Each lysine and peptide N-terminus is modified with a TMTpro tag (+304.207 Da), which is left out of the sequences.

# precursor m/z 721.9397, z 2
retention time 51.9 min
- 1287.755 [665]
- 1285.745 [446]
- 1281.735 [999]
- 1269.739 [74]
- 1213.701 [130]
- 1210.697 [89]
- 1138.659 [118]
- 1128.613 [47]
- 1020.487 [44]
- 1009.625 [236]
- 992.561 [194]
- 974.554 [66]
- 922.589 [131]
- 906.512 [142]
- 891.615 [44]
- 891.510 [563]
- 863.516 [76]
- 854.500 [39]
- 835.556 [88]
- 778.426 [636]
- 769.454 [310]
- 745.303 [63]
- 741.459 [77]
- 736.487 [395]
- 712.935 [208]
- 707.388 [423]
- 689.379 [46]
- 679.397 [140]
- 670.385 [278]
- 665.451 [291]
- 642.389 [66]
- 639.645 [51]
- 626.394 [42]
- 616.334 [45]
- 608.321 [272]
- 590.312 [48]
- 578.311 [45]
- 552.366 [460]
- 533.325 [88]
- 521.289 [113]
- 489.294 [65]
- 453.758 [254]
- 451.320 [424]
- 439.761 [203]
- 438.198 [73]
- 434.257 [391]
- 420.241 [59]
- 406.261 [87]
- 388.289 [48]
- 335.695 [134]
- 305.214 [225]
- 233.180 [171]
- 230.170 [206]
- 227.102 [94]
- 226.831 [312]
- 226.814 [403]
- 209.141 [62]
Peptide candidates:
#1 ESSVALTK: firm, 99%
Modified residues: only the fixed ones
Calculated monoisotopic mass: 1441.8637 Da
Matched intensity: 48%
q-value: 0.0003
Species: Bdellovibrio bacteriovorus
Precursor neutral mass: 1441.865 Da
Stretches of unproven order: none
Annotation: tag ion = 305.214; a(1)+ = 406.261; b(1)+ = 434.257; y(1)+ = 451.320; b(2)+ = 521.289; y(2)+ = 552.366; b(3)-H2O+ = 590.312; b(3)+ = 608.321; y(3)+ = 665.451; a(4)+ = 679.397; b(4)-H2O+ = 689.379; b(4)+ = 707.388; parent-H2O++ = 712.935; y(4)+ = 736.487; b(5)+ = 778.426; y(5)+ = 835.556; a(6)+ = 863.516; b(6)+ = 891.510; y(6)+ = 922.589; b(7)-H2O+ = 974.554; b(7)+ = 992.561; y(7)+ = 1009.625

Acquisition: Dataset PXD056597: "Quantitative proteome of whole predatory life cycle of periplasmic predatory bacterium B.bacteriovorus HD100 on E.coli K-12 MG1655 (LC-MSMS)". The biological source of the sample is Bdellovibrio bacteriovorus HD100. The sample: strain: HD100 and K-12 MG1655; material: cell pellet; genotype: wild type; medium: Ca/HEPES buffer. Digestion enzyme: trypsin. The instrument in this experiment was Orbitrap Fusion Lumos.